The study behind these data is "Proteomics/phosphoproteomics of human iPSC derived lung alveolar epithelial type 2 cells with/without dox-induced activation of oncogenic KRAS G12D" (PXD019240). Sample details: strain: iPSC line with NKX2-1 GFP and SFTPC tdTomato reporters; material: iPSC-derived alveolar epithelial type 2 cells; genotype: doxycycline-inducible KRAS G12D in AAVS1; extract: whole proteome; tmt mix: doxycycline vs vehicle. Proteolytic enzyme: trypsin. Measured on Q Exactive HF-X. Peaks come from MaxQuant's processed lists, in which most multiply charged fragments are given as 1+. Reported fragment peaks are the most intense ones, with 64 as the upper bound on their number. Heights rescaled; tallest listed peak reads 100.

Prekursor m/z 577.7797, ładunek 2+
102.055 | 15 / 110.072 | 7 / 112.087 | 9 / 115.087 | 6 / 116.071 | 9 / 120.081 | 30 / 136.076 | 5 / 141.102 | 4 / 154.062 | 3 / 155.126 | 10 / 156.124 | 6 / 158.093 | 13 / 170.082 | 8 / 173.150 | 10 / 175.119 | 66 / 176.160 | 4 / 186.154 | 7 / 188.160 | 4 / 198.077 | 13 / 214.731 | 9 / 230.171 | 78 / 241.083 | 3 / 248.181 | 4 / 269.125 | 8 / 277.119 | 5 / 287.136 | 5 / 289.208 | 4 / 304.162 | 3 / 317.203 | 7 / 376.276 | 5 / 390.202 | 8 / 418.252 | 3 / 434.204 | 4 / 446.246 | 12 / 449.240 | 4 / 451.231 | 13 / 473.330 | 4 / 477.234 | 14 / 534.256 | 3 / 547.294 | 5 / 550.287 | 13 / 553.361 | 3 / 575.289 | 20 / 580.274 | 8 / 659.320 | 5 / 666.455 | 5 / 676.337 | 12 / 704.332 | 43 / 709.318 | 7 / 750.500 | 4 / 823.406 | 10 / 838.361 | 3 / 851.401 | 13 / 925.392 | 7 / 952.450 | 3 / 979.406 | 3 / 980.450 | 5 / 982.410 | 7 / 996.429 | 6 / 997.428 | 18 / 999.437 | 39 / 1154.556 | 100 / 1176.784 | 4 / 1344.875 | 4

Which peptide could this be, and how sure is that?
(+229.16)-SEEEFER
Match confidence: 0.99
Next best: nothing close

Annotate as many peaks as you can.
y1 = 175.119; y2 = 304.162; y3 = 451.231; y4 = 580.274; y5 = 709.318; y6 = 838.361; b1 = 317.203; b2 = 446.246; b3 = 575.289; b4 = 704.332; b5 = 851.401; b6 = 980.450; y1-NH3 = 158.093; y2-NH3 = 287.136; y3-NH3 = 434.204; a1 = 289.208; a2 = 418.252; a3 = 547.294; a4 = 676.337; a5 = 823.406; a6 = 952.450; precursor = 1154.556; E immonium = 102.055; R-NH3 immonium = 112.087; F immonium = 120.081; intact tag = 230.171

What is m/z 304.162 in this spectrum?
The identity of the m/z 304.162 peak is y2: the last 2 residues (ER), charge 1+.

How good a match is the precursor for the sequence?
theoretical_mz=577.7800; error=-0.5 ppm.

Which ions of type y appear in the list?
y1, y2, y3, y4, y5 and y6.

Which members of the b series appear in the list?
b1, b2, b3, b4, b5 and b6.